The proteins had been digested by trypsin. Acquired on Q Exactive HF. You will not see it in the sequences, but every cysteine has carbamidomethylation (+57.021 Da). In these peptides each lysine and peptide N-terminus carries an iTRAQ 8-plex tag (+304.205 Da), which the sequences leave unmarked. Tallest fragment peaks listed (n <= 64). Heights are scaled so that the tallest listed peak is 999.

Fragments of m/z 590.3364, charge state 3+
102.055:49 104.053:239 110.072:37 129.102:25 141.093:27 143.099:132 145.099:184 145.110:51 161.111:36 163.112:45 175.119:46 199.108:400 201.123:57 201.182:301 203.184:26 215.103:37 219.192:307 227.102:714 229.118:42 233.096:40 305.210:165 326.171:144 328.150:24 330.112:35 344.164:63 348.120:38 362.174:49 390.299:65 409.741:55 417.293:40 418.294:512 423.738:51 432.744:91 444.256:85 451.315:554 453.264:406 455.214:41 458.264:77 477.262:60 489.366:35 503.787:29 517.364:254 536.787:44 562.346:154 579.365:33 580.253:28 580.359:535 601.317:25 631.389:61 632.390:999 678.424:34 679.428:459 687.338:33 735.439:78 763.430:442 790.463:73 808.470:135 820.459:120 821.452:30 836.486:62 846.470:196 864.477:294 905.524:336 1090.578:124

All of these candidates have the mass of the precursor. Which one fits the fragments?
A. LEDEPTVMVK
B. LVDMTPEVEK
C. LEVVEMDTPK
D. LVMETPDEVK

B
The b and y ions that match come to 2 for A, 13 for B, 2 for C and 5 for D.

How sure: 99%
Ion assignments:
  102.055 imm E
  104.053 imm M
  199.108 int. TP
  201.123 int. EV-CO
  215.103 int. VD
  227.102 int. PE
  229.118 int. EV
  233.096 int. MT
  305.210 intact tag
  326.171 int. PEV
  328.150 int. TPE
  330.112 int. DMT-H2O
  348.120 int. DMT
  390.299 a1
  418.294 b1
  444.256 y5-H2O++
  451.315 y1
  453.264 y5++
  455.214 int. PEVE
  489.366 a2
  503.787 y6++
  517.364 b2
  562.346 y2-H2O
  580.359 y2
  632.390 b3
  679.428 y3
  735.439 a4
  763.430 b4
  790.463 y4-H2O
  808.470 y4
  836.486 a5
  846.470 b5-H2O
  864.477 b5
  905.524 y5
  1090.578 b7